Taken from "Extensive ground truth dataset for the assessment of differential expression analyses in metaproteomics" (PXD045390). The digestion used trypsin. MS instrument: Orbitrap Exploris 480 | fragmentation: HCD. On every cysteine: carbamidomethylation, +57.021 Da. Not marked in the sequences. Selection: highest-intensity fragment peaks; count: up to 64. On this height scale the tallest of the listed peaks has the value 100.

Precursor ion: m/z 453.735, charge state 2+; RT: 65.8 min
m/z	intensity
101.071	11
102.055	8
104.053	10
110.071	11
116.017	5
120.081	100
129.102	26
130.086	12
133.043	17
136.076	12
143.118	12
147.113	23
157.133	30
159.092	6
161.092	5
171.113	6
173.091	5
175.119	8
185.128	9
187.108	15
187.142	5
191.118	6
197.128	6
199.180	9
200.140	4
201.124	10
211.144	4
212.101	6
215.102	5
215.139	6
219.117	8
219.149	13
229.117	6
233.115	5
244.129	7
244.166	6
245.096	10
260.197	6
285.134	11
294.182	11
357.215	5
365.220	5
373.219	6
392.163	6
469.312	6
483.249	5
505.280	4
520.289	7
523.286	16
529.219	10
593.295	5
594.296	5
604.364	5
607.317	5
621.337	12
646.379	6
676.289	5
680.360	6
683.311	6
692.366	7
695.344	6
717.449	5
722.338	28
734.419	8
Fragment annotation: 102.055 (immonium E) | 104.053 (immonium M) | 129.102 (y1-H2O) | 130.086 (y1-NH3) | 147.113 (y1) | 157.133 (a2) | 185.128 (b2) | 260.197 (y2) | 607.317 (y5) | 722.338 (y6)
Rank 1: ALDMSELK
Match confidence: favoured
Neutral mass: 905.455 Da